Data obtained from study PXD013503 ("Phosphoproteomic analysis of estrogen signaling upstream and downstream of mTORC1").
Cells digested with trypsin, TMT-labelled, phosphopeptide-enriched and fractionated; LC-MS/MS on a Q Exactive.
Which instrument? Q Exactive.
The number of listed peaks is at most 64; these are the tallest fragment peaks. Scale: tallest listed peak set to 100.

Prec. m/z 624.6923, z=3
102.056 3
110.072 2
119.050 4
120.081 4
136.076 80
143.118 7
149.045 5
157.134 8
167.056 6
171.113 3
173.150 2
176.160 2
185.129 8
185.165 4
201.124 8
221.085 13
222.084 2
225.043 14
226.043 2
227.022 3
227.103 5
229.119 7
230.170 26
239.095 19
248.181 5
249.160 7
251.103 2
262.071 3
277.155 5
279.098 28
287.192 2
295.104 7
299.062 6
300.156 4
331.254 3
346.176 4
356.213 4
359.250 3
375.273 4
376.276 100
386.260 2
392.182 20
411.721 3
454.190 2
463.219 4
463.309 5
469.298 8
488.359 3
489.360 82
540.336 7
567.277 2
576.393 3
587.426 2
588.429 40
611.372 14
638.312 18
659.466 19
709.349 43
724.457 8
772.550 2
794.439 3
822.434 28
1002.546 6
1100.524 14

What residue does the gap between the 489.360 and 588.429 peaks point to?
The gap comes to 99.069. The residue that fits is valine (V), residue mass 99.068.

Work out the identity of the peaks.
376.276  y1 +K(+229.16)
489.360  y2 +L
588.429  y3 +V
659.466  y4 +A
772.550  y5 +L
287.192  b1 +(+229.16)-G
454.190  b2 +S(+79.97)
567.277  b3 +L
638.312  b4 +A
709.349  b5 +A
822.434  b6 +L
1100.524  b8 +YD
359.250  y1-NH3
356.213  b2-H3PO4
469.298  b3-H3PO4
540.336  b4-H3PO4
611.372  b5-H3PO4
724.457  b6-H3PO4
1002.546  b8-H3PO4
794.439  a6
143.118  int(AV-CO)
157.134  int(LA-CO)
171.113  int(AV)
185.129  int(LA)
201.124  int(DL-CO)
229.119  int(DL)
249.160  int(LY-CO)
251.103  int(YD-CO)
277.155  int(LY)
279.098  int(YD)
300.156  int(DLA)
392.182  int(LYD)
463.219  int(ALYD)
136.076  immonium Y
230.170  whole tag

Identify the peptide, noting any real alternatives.
#1 (+229.16)-GS(+79.97)LAALYDLAVLK(+229.16) (prob. 99%)

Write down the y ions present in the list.
y1, y2, y3, y4 and y5.